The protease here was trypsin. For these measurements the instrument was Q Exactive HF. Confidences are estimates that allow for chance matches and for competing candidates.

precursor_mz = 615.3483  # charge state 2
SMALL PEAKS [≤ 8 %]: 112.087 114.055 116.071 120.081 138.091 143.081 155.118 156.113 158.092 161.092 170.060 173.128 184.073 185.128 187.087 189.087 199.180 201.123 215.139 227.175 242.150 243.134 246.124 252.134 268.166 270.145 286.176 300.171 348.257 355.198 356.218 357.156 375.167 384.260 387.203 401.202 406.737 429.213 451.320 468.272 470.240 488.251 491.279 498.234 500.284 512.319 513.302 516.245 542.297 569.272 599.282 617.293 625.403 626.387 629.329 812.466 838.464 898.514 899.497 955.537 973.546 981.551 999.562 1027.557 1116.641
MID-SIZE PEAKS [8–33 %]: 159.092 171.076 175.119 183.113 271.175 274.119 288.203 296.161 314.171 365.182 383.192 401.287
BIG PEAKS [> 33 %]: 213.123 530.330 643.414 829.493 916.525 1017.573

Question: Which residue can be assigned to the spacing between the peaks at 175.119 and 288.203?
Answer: Spacing 113.084 -> leucine or isoleucine (L/I), residue mass 113.084.

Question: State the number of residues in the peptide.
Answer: The peptide has 10 residues.

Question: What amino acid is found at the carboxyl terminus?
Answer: R = arginine.

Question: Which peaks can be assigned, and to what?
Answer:
175.119,y1
288.203,y2
401.287,y3
530.330,y4
643.414,y5
829.493,y6
916.525,y7
1017.573,y8
1116.641,y9
114.055,b1
213.123,b2
314.171,b3
401.202,b4
158.092,y1-17
271.175,y2-17
384.260,y3-17
512.319,y4-18
513.302,y4-17
625.403,y5-18
626.387,y5-17
812.466,y6-17
406.737,y6-17^2
898.514,y7-18
899.497,y7-17
999.562,y8-18
500.284,y8-18^2
296.161,b3-18
383.192,b4-18
569.272,b5-18
185.128,a2
286.176,a3
161.092,int(TS-28)
171.076,int(TS-18)
173.128,int(VT-28)
183.113,int(VT-18)
189.087,int(TS)
199.180,int(IL-28)
201.123,int(VT)
215.139,int(LE-28)
227.175,int(IL)
243.134,int(LE)
246.124,int(SW-28)
274.119,int(SW)
300.171,int(WL)
356.218,int(LEI)
357.156,int(TSW-18)
375.167,int(TSW)
387.203,int(SWL)
429.213,int(WLE)
488.251,int(TSWL)
516.245,int(SWLE)
542.297,int(WLEI)
112.087,imm R-17
159.092,imm W

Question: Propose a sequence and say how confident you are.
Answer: (ac)-AVTSWLEILR
Certainty: near certain, 99%